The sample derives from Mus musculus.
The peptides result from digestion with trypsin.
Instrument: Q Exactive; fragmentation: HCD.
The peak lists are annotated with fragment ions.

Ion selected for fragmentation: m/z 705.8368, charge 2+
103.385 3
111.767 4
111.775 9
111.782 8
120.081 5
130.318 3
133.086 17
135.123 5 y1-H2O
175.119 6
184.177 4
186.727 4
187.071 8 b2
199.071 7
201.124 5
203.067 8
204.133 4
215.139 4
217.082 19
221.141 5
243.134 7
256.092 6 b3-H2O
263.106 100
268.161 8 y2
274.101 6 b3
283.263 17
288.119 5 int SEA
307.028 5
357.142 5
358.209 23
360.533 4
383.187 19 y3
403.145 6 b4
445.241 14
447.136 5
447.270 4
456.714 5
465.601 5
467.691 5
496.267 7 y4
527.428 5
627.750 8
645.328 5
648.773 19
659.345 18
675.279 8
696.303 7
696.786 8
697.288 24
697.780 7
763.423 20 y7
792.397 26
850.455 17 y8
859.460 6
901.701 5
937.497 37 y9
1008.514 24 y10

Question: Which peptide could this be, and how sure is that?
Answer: ADSEASSGPLLDDK[Label:13C(6)] (near certain)